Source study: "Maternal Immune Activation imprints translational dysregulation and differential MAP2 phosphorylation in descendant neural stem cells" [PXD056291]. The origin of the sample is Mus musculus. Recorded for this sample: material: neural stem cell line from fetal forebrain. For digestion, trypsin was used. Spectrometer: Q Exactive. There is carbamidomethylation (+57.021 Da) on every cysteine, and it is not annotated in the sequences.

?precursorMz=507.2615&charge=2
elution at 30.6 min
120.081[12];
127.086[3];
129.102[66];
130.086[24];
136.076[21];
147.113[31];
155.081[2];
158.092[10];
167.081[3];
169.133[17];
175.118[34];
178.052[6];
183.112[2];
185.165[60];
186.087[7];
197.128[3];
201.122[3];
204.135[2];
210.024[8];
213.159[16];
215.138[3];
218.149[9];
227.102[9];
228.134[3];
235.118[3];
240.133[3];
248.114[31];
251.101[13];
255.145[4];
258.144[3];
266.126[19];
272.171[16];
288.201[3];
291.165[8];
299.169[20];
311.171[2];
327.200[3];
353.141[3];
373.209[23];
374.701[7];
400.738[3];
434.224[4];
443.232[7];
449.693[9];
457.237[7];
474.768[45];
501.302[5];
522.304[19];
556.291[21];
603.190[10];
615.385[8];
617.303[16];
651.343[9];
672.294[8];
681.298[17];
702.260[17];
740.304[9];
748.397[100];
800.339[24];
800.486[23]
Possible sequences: {"GAHPEAYLR": "99%"}
Mods: none; Molecular formula: C45H68N14O13; Precursor error: -0.6 ppm; Intensity explained: 30%; Bonds covered: 6 of 8; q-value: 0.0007; Organism: Mus musculus; Residues whose order the peaks leave open: G1-A2, A6-Y7
Marked peaks: 136.076 = imm. Y, 158.092 = y1-NH3+, 175.118 = y1+, 248.114 = b3-H2O+, 266.126 = b3+, 288.201 = y2+, 374.701 = y6++, 434.224 = y7-H2O++, 443.232 = y7++, 522.304 = y4+, 651.343 = y5+, 748.397 = y6+